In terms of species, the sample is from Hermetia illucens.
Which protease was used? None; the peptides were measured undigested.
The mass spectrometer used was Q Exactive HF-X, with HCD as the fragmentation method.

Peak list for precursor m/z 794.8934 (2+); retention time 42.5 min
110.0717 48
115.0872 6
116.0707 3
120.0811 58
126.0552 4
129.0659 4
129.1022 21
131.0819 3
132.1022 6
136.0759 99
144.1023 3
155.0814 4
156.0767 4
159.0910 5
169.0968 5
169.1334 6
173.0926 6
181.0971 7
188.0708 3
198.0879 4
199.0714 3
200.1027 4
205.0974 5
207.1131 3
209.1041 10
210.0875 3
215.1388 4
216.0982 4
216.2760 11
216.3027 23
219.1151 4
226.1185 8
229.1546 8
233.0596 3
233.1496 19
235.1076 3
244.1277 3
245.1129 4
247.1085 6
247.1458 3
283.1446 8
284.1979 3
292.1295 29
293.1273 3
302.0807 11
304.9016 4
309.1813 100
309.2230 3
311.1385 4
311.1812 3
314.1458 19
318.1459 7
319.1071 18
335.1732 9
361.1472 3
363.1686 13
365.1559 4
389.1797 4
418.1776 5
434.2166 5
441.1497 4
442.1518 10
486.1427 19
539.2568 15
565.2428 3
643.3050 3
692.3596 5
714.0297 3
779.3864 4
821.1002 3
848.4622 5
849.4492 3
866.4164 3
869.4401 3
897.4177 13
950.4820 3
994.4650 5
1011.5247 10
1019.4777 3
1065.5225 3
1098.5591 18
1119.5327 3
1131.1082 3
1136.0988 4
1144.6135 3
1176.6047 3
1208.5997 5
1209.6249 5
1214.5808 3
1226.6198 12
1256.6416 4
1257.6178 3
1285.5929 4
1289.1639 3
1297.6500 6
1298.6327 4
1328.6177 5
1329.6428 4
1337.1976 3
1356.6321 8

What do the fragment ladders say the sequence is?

The precursor m/z of 794.8934 at charge 2+ translates to a neutral mass of 1587.772 Da.

y series, C-terminal residue first, counted from water plus a proton (19.018):
y1 132.1022: +113.0844 = L/I
y2 233.1496: +101.0474 = T
y 692.3596: +459.2100 = an unassigned stretch
y 848.4622: +156.1026 = R
y 1011.5247: +163.0625 = Y
y 1098.5591: +87.0344 = S
y 1226.6198: +128.0607 = Q
y 1297.6500: +71.0302 = A
From the final y ion to the full peptide (MH+): 291.13 = perhaps Q + Y (order unknown)

b-ion series, N-terminus onward, starting at 1.007 (a proton):
b 129.0659: +128.0586 = perhaps Q, or A + G (order unknown)
b 292.1295: +163.0636 = Y
b 363.1686: +71.0391 = A
b 897.4177: +534.2491 = an unassigned stretch
b 994.4650: +97.0473 = P
b 1285.5929: +291.1279 = perhaps Q + Y (order unknown)
b 1356.6321: +71.0392 = A
Remaining mass between the last b ion and MH+ - H2O: 214.14 = perhaps L/I + T (order unknown)

From these steps alone: {128.0586}YAQSYRP{291.1279}ATL. Each L may be isoleucine.

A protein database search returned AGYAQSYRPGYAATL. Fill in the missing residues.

128.0586 = AG (calculated 128.059)
291.1279 = GYA (calculated 291.122)
Calculated mass 1587.768 Da; observed 1587.772 Da.

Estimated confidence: very strong
Fragment annotation:
ion	m/z
y1	132.1022
y2	233.1496
y7	692.3596
y8	848.4622
y9	1011.5247
y10	1098.5591
y11	1226.6198
y12	1297.6500
b2	129.0659
b3	292.1295
b4	363.1686
b8	897.4177
b9	994.4650
b12	1285.5929
b12^2	643.3050
b13	1356.6321
y2-H2O	215.1388
y11-H2O	1208.5997
a4	335.1732
internal AAT-H2O	226.1185
internal AAT	244.1277
internal RPG	311.1812
internal PGY	318.1459
internal PGYA	389.1797
imm(Y)	136.0759